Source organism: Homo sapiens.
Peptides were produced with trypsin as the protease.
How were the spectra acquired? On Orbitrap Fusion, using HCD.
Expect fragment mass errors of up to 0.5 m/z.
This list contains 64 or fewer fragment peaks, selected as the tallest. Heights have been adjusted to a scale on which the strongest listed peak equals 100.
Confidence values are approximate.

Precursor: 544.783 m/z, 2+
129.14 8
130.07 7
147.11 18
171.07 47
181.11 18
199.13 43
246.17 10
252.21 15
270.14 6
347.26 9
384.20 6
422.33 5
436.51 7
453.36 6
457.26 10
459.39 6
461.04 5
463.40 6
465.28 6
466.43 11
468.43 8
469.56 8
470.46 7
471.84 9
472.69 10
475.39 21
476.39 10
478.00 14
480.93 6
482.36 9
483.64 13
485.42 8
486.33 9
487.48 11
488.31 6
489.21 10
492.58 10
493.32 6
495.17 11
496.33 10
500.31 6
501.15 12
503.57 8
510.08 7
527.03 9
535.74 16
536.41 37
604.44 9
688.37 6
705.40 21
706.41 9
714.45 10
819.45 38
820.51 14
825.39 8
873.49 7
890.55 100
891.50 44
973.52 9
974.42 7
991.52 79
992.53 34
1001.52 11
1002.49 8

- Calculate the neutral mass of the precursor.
  1087.551 Da, which is the difference m/z − 1.00728 multiplied by 2.

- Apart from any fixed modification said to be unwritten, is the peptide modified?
  No modification to report.

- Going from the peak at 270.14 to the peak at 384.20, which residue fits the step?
  It works out to 114.06, which fits asparagine (N) (residue mass 114.04).

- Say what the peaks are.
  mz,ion
147.11,y1 +K
246.17,y2 +V
347.26,y3 +T
475.39,y4 +Q
604.44,y5 +E
705.40,y6 +T
819.45,y7 +N
890.55,y8 +A
991.52,y9 +T
199.13,b2 +PT
270.14,b3 +A
384.20,b4 +N
129.14,y1-H2O
688.37,y6-NH3
873.49,y8-NH3
973.52,y9-H2O
181.11,b2-H2O
252.21,b3-H2O
825.39,b8-H2O
171.07,a2
457.26,y4-H2O or a5
535.74,prec-H2O^2
706.41,y6 isotope
820.51,y7 isotope
891.50,y8 isotope
992.53,y9 isotope

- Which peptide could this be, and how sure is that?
  PTANTEQTVK - high, 99%